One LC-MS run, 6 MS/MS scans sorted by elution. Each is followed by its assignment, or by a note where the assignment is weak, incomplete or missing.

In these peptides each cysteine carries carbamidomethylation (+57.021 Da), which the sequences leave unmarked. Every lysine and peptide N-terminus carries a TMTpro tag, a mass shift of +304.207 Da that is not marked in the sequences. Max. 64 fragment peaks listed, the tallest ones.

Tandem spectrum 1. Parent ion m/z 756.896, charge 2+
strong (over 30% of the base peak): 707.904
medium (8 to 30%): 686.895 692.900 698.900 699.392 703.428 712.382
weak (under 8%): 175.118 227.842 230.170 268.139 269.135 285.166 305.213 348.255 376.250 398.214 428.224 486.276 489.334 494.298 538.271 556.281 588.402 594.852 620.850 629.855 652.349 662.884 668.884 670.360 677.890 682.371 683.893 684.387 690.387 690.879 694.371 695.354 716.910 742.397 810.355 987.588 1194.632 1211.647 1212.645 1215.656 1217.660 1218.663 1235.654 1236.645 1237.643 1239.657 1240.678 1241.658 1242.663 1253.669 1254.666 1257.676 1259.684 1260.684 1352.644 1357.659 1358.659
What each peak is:
175.118: y1 +R
810.355: y6
376.250: b1 +A
489.334: b2 +I
588.402: b3 +V
703.428: b4 +D
987.588: b6 +QR
494.298: b6^2
428.224: y4-H3PO4
712.382: y6-H3PO4
620.850: b9-H3PO4^2
348.255: a1
707.904: precursor-H3PO4^2
285.166: internal QR
305.213: tag ion
Assignment: AIVDQRPSS[Phospho]R
Assignment confidence: low, 55%
Close rivals: AIVDQRPS[Phospho]SR (low, 45%)
The doubt is over which residue is modified.

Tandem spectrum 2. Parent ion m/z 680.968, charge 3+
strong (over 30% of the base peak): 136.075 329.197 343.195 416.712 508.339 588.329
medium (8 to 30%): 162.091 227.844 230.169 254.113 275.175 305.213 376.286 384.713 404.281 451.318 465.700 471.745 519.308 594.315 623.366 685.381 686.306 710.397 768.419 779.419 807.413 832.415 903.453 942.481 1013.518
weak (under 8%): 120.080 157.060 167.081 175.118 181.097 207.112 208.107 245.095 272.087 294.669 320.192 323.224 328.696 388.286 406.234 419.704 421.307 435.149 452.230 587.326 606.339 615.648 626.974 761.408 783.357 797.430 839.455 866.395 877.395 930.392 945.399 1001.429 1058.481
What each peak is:
451.318: y1 +K
508.339: y2 +G
623.366: y3 +N[Deamidated]
710.397: y4 +S
797.430: y5 +S
404.281: b1 +V
519.308: b2 +D
686.306: b3 +S[Phospho]
783.357: b4 +P
930.392: b5 +M[Oxidation]
1001.429: b6 +A
606.339: y3-NH3
779.419: y5-H2O
588.329: b3-H3PO4
685.381: b4-H3PO4
832.415: b5-H3PO4
866.395: b5-CH4SO
903.453: b6-H3PO4
376.286: a1
245.095: internal PM[Oxidation]
136.075: imm(Y)
305.213: tag ion
Assignment: VDS[Phospho]PM[Oxidation]AY[Phospho]SSN[Deamidated]GK
Assignment confidence: moderate, 80%
Close rivals: something unlisted (very low, 20%)

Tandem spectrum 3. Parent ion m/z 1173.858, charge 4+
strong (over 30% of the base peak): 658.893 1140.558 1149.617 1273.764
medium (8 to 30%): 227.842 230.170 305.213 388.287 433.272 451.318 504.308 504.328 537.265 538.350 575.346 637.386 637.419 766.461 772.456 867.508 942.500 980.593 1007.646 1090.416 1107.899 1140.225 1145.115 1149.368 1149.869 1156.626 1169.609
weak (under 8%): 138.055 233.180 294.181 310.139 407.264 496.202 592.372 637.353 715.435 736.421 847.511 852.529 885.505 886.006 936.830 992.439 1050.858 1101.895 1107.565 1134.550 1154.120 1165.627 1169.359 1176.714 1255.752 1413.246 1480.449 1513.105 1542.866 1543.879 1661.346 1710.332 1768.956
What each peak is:
451.318: y1 +K
538.350: y2 +S
637.419: y3 +V
766.461: y4 +E
867.508: y5 +T
980.593: y6 +L
1176.714: y8 +PV
1273.764: y9 +P
637.386: y9^2
1542.866: y12 +GPD
1768.956: y14 +PE
433.272: b1 +Q
504.308: b2 +A
575.346: b3 +A
1007.646: b4 +K
504.328: b4^2
658.893: b7^2 +PPD
715.435: b8^2 +L
772.456: b9^2 +N
885.505: b11^2 +PE
1140.225: b26^3
1255.752: y9-H2O
592.372: b6-H2O^2
1413.246: b21-H3PO4^2
1169.359: precursor-NH3^4
294.181: internal PPV
310.139: internal PPD
407.264: internal PPVL
496.202: internal PEGPD
537.265: internal PPDLN
637.353: internal PPVLTE
305.213: tag ion
886.006: b11^2 isotope
1140.558: b26^3 isotope
1169.609: precursor-NH3^4 isotope
1543.879: y12 isotope
Assignment: QAAKPPDLNPETEESIPSRSS[Phospho]PEGPDPPVLTEVSK picked at isotope +1
Assignment confidence: low, 55%
Close rivals: QAAKPPDLNPETEES[Phospho]IPSRSSPEGPDPPVLTEVSK picked at isotope +1 (very low, 15%); QAAKPPDLNPETEESIPS[Phospho]RSSPEGPDPPVLTEVSK picked at isotope +1 (very low, 10%); QAAKPPDLNPETEESIPSRS[Phospho]SPEGPDPPVLTEVSK picked at isotope +1 (very low, 10%)
The doubt is over which residue is modified.

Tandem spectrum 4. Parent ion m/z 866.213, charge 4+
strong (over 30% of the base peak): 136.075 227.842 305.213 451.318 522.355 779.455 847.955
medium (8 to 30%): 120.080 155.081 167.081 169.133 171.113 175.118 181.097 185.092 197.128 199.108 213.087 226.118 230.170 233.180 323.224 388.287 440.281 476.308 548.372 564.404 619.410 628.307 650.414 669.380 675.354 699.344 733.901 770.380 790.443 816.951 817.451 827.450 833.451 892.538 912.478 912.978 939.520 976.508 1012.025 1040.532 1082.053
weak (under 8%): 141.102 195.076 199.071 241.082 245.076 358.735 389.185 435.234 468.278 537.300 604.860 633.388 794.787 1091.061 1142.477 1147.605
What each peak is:
451.318: y1 +K
522.355: y2 +A
650.414: y3 +Q
779.455: y4 +E
892.538: y5 +L
628.307: y19^4
476.308: b3^2 +VKD
604.860: b5^2 +QE
669.380: b6^2 +E
733.901: b7^2 +E
790.443: b8^2 +L
847.955: b9^2 +D
912.478: b10^2 +E
976.508: b11^2 +Q
1012.025: b12^2 +A
1040.532: b13^2 +G
1091.061: b14^2 +T
1147.605: b15^2 +I
633.388: y3-NH3
1082.053: b14-H2O^2
245.076: internal DE
389.185: internal IQM[Oxidation]
305.213: tag ion
912.978: b10^2 isotope
Assignment: VKDQEEELDEQAGTIQM[Oxidation]LEQAK picked at isotope +1
Assignment confidence: very high, 98%

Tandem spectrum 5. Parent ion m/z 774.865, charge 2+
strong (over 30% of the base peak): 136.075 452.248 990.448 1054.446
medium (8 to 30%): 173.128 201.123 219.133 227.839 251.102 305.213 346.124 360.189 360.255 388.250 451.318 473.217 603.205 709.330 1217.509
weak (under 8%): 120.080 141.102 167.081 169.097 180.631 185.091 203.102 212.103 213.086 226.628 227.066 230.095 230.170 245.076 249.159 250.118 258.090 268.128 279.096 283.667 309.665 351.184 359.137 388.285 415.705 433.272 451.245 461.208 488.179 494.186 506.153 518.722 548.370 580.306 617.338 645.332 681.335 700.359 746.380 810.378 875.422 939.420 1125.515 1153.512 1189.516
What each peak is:
219.133: y2 +SL
452.248: b1 +M[Oxidation]
709.330: b3 +PC
810.378: b4 +T
939.420: b5 +E
1054.446: b6 +D
1217.509: b7 +Y
201.123: y2-H2O
645.332: b3-CH4SO
746.380: b4-CH4SO
875.422: b5-CH4SO
990.448: b6-CH4SO
1153.512: b7-CH4SO
681.335: a3
1189.516: a7
227.066: internal ED-H2O
230.095: internal PC-CO
245.076: internal ED
251.102: internal DY-CO
258.090: internal PC
279.096: internal DY
346.124: internal TED
359.137: internal PCT
488.179: internal PCTE
506.153: internal CTED
603.205: internal PCTED
136.075: imm(Y)
305.213: tag ion
Assignment: M[Oxidation]PCTEDYLSL
Assignment confidence: very high, 99%

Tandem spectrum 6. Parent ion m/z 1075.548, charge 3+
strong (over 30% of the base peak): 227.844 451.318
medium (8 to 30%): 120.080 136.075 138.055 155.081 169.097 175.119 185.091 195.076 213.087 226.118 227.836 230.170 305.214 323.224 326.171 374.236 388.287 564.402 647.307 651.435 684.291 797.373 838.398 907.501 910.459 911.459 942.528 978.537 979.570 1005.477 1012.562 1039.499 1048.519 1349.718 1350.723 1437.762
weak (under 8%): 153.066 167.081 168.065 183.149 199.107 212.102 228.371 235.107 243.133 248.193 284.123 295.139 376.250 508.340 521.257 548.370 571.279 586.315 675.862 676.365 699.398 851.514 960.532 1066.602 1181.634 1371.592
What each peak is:
451.318: y1 +K
564.402: y2 +I
651.435: y3 +S
851.514: y5 +AE
979.570: y6 +Q
1066.602: y7 +S
1181.634: y8 +N[Deamidated]
1349.718: y10 +PA
684.291: b3 +S[Phospho]PD
797.373: b4 +I
910.459: b5 +L
1039.499: b6 +E
586.315: b3-H3PO4
699.398: b4-H3PO4
284.123: internal PAN[Deamidated]
326.171: internal PDI
120.080: imm(F)
305.214: tag ion
911.459: b5 isotope
1350.723: y10 isotope
Assignment: S[Phospho]PDILETTSFQALSPAN[Deamidated]SQAESIK picked at isotope +1
Assignment confidence: high, 90%

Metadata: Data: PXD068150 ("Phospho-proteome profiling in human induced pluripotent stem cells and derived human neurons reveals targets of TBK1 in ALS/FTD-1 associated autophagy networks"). Sample source (organism): Homo sapiens. Sample details: method: TMTpro 18-plex, Orbitrap HCD MS2. Protease for the digest: trypsin. Fragmentation = HCD.